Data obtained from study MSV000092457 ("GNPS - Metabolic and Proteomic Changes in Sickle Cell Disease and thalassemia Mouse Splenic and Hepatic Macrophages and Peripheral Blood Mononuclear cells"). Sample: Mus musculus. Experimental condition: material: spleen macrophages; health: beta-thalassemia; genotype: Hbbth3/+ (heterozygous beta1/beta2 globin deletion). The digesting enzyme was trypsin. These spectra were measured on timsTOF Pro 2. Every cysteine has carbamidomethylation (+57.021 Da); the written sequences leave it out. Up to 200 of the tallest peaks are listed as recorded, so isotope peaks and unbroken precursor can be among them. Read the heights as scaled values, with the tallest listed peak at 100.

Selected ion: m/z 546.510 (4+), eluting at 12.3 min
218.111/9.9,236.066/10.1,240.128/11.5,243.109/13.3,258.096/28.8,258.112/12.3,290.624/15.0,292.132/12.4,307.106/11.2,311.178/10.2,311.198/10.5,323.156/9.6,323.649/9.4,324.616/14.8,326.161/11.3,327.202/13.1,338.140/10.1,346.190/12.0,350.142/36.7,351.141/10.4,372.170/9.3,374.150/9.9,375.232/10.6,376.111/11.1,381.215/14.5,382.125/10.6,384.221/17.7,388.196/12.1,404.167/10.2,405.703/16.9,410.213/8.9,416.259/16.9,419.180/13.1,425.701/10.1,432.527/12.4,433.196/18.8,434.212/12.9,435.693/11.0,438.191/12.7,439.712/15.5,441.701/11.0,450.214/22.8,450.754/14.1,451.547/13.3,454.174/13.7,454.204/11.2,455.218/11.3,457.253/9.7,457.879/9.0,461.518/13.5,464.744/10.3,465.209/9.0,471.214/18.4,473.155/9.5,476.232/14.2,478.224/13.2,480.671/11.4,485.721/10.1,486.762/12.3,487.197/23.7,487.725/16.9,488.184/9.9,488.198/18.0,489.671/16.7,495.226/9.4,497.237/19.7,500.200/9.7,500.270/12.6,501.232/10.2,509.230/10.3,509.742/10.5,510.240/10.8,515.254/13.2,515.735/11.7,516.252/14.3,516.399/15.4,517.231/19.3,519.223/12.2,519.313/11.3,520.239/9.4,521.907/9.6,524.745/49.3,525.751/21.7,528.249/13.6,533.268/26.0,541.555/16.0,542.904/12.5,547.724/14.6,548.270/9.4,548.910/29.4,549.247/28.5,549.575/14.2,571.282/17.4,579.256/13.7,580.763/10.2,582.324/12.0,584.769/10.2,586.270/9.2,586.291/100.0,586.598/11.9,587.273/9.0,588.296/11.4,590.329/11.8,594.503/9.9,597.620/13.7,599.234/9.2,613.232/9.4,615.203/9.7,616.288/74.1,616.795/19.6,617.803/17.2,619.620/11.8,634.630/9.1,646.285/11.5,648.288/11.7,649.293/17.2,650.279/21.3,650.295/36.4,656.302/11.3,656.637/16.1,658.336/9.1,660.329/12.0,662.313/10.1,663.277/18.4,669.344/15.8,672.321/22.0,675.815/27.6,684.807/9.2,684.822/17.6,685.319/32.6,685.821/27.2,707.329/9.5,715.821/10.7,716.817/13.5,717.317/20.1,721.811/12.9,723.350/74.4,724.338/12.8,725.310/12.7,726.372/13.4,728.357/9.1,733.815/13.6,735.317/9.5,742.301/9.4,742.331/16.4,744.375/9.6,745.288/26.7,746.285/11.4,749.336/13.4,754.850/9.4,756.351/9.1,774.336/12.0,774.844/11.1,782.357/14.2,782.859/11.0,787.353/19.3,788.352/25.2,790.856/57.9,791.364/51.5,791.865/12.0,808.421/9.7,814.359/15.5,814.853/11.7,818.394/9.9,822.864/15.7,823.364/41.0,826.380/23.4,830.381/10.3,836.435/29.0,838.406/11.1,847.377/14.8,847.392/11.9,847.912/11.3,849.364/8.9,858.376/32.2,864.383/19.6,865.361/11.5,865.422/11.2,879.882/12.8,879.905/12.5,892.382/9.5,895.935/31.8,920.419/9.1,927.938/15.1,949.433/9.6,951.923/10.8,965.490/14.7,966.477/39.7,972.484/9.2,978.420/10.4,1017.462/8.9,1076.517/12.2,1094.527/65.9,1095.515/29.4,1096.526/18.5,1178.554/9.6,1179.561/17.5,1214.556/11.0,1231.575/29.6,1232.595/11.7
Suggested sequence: LSQPLPDHHEELHAEQM(ox)R [0.90]
Theoretical neutral mass: 2182.0226 Da
Share of listed intensity explained: 21%
Backbone bonds with an ion: 11 of 17
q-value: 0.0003
Source protein: Nesprin-1 (Syne1, Q6ZWR6)
Taxon: Mus musculus
Identified fragments:
450.214 → y3
579.256 → y4
650.295 → y5
787.353 → y6
515.254 → y8++
648.288 → y10++
432.527 → y10+++
716.817 → y11++
478.224 → y11+++
774.336 → y12++
822.864 → y13++
548.910 → y13+++
586.598 → y14+++
927.938 → y15++
433.196 → y3-NH3
586.291 → y5-CH4SO
723.350 → y6-CH4SO
836.435 → y7-CH4SO
1094.527 → y9-CH4SO
1231.575 → y10-CH4SO
684.822 → y11-CH4SO++
814.359 → y13-NH3++
895.935 → y15-CH4SO++
549.247 → y13+++ isotope
717.317 → y11++ isotope
774.844 → y12++ isotope